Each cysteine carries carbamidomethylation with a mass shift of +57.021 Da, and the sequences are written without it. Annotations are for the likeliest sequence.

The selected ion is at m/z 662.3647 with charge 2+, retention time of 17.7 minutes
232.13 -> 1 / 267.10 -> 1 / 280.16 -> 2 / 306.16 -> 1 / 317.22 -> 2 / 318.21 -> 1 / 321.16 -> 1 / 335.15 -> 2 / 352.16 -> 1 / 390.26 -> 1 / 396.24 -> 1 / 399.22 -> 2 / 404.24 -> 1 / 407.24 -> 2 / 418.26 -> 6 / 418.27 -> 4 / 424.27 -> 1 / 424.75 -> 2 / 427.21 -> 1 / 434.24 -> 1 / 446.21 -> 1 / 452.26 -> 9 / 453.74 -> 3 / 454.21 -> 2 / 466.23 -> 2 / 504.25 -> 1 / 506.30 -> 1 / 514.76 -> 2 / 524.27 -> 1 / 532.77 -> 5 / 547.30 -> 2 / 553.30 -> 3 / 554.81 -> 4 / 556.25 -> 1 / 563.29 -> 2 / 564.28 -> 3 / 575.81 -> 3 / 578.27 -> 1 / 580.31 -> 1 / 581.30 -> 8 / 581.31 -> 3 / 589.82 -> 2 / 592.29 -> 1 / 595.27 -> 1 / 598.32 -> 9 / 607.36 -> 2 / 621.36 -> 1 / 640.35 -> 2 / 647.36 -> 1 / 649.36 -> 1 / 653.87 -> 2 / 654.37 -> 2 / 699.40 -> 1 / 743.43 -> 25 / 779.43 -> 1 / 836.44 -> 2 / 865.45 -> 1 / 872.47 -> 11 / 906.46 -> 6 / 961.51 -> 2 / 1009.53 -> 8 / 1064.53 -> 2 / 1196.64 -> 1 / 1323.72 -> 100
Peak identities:
- y3 +GLK, 317.22
- y4 +T, 418.27
- y5 +Q(deam), 547.30
- y7 +PV, 743.43
- y8 +E, 872.47
- y9 +H, 1009.53
- y10²⁺ +V, 554.81
- y11²⁺ +S, 598.32
- b4, 452.26
- b5 +E, 581.30
- b8 +PVQ(deam), 906.46
- b8²⁺, 453.74
- b10 +TG, 1064.53
- b10²⁺, 532.77
- b4-H2O, 434.24
- b5-H2O, 563.29
- b5-NH3, 564.28
- b11-H2O²⁺, 580.31
- a4, 424.27
- p, 1323.72
Ranking: {"KSVHEPVQ(deam)TGLK": "99%"}
Matched intensity: 74%
Precursor neutral mass: 1322.715 Da
Residues the ladder does not order: P6-V7, L11-K12

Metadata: Derived from Caulobacter vibrioides NA1000. The sample was digested using trypsin. Instrument for these spectra: timsTOF Pro.